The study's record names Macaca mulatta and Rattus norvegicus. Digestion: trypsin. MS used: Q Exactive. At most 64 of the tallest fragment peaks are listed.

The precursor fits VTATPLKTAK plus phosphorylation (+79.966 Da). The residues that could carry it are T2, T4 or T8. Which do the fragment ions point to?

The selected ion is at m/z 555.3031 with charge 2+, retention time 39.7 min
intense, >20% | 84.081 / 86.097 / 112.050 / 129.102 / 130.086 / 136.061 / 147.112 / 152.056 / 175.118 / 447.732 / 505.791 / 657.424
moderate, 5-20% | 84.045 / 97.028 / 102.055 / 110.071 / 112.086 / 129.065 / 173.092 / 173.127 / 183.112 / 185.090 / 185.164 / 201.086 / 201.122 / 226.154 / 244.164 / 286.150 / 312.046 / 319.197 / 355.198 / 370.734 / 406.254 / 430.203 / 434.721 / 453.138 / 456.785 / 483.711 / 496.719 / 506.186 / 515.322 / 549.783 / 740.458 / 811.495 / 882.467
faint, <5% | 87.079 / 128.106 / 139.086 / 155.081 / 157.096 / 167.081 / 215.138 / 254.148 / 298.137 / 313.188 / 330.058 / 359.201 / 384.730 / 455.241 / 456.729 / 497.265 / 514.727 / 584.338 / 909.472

y8++ at 455.241 and y8 at 909.472 will fit T4 but will not fit T2. Fits T4, not T8: y3 at 319.197 and y6 at 657.424. Site: T4. Peptide: VTAT(ph)PLKTAK.

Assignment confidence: very high, 98%
Assignments: y1-H2O at 129.102, immonium K-NH3 at 84.081, y1 at 147.112, y1-NH3 at 130.086, immonium L/I at 86.097, y6 at 657.424, a3 at 244.164, b2 at 201.122, a2 at 173.127, b2-H2O at 183.112, y8-H3PO4 at 811.495, y7-H3PO4++ at 370.734, y8-H3PO4++ at 406.254, y7-H3PO4 at 740.458, y3 at 319.197, b4-H3PO4 at 355.198, y8++ at 455.241, b3-H2O at 254.148, y8 at 909.472